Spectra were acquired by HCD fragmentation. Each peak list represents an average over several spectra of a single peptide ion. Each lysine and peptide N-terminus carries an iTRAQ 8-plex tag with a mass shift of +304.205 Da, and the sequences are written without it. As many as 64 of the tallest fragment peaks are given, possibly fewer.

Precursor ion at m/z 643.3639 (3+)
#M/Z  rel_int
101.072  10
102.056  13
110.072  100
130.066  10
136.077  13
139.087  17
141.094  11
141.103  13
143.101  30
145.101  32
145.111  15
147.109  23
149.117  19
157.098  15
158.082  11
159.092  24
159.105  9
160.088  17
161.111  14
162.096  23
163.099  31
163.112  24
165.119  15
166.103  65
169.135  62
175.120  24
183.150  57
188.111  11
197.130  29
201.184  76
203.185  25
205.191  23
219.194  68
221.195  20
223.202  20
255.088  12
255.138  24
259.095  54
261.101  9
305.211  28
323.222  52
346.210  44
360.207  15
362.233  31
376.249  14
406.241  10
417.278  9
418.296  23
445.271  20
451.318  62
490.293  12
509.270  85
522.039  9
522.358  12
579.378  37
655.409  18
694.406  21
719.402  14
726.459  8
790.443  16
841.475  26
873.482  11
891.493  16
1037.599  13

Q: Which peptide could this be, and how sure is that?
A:
#1 GM(+15.99)PIATPVFDGAK, probability 99%

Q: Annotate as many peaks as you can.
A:
| m/z | ion |
|---|---|
| 305.211 | whole tag |
| 362.233 | b(1) |
| 445.271 | b(2)-CH4SO |
| 451.318 | y(1) |
| 509.270 | b(2) |
| 522.358 | y(2) |
| 579.378 | y(3) |
| 655.409 | b(4)-CH4SO |
| 694.406 | y(4) |
| 719.402 | b(4) |
| 790.443 | b(5) |
| 841.475 | y(5) |
| 873.482 | b(6)-H2O |
| 891.493 | b(6) |
| 1037.599 | y(7) |